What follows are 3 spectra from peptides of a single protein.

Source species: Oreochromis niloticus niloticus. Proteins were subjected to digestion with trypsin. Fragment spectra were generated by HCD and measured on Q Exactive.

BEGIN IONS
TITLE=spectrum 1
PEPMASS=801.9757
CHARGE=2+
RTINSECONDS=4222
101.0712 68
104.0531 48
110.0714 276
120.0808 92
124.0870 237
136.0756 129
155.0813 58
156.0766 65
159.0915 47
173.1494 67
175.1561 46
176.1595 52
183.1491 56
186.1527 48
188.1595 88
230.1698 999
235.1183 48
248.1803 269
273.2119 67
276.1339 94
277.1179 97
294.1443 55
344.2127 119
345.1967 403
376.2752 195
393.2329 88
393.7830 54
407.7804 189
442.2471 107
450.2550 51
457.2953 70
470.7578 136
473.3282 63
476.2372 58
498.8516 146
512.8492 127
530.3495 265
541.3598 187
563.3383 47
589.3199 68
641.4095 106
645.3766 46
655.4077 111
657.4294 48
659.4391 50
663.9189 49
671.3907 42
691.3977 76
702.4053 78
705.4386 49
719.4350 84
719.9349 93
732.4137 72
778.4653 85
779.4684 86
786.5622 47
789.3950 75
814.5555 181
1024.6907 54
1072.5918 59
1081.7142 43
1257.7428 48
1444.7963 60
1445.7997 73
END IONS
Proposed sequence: (tmt)-NLK(tmt)PIGPMQF 99%
Annotated peaks:
- 294.1443: y2
- 789.3950: y7
- 344.2127: b1
- 457.2953: b2
- 814.5555: b3
- 1024.6907: b5
- 512.8492: b5^2
- 1081.7142: b6
- 541.3598: b6^2
- 655.4077: b8^2
- 719.4350: b9^2
- 276.1339: y2-H2O
- 277.1179: y2-NH3
- 786.5622: a3
- 101.0712: Imm-Q
- 104.0531: Imm-M
- 120.0808: Imm-F
- 230.1698: intact tag
- 719.9349: b9^2+i

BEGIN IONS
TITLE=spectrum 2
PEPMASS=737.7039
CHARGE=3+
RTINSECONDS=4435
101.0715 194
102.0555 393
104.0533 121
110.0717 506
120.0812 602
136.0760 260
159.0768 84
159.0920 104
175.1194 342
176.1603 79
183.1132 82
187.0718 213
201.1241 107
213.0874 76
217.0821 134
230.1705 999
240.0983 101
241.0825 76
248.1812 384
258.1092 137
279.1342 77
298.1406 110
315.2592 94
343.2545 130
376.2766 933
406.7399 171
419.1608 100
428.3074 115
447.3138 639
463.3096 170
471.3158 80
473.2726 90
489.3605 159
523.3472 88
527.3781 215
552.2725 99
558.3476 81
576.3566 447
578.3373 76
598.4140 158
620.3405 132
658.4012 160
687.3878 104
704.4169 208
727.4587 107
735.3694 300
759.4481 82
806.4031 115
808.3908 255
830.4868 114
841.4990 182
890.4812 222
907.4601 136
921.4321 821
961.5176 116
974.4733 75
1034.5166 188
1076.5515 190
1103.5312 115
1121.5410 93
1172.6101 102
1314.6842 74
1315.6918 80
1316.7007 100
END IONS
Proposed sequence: (tmt)-GWFDADLSEAGEQEAK(tmt) 99%
Annotated peaks:
- 376.2766: y1
- 447.3138: y2
- 576.3566: y3
- 704.4169: y4
- 890.4812: y6
- 961.5176: y7
- 473.2726: b2
- 620.3405: b3
- 735.3694: b4
- 806.4031: b5
- 921.4321: b6
- 1034.5166: b7
- 1121.5410: b8
- 558.3476: y3-H2O
- 687.3878: y4-NH3
- 1103.5312: b8-H2O
- 159.0768: int(DA-CO)
- 183.1132: int(LS-H2O)
- 187.0718: int(DA)
- 201.1241: int(LS)
- 217.0821: int(SE)
- 240.0983: int(EQ-H2O)
- 258.1092: int(EQ)
- 101.0715: Imm-Q
- 102.0555: Imm-E
- 120.0812: Imm-F
- 159.0920: Imm-W
- 230.1705: intact tag

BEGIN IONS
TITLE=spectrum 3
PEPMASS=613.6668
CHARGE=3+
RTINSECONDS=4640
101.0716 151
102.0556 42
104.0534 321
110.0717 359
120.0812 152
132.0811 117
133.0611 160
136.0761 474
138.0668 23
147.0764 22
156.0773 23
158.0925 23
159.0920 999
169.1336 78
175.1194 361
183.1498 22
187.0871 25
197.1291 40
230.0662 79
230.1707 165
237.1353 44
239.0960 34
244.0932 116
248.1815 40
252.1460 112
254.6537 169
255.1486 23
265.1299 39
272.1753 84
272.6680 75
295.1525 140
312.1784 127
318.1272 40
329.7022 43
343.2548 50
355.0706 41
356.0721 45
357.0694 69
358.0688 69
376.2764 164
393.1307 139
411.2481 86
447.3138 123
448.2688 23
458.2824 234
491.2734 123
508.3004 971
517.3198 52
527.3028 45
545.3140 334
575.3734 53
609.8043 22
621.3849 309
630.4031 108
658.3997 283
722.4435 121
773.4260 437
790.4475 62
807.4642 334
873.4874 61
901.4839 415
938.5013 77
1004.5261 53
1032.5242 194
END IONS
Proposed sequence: (tmt)-LDSIDQMWLPVHR 99%
Annotated peaks:
- 175.1194: y1
- 312.1784: y2
- 411.2481: y3
- 508.3004: y4
- 254.6537: y4^2
- 621.3849: y5
- 807.4642: y6
- 938.5013: y7
- 343.2548: b1
- 458.2824: b2
- 545.3140: b3
- 658.3997: b4
- 773.4260: b5
- 901.4839: b6
- 1032.5242: b7
- 158.0925: y1-NH3
- 295.1525: y2-NH3
- 491.2734: y4-NH3
- 527.3028: b3-H2O
- 517.3198: a3
- 630.4031: a4
- 873.4874: a6
- 1004.5261: a7
- 169.1336: int(PV-CO)
- 197.1291: int(PV)
- 237.1353: int(VH)
- 244.0932: int(DQ)
- 318.1272: int(MW)
- 101.0716: Imm-Q
- 104.0534: Imm-M
- 110.0717: Imm-H
- 159.0920: Imm-W
- 230.1707: intact tag

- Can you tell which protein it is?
  Phosphoglycerate mutase (pgam1b, A0A669DN91).

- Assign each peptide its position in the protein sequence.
  GWFDADLSEAGEQEAK (24-39), LDSIDQMWLPVHR (71-83), NLKPIGPMQF (223-232).

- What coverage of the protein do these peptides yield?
  39 of 254 residues, which is 15%.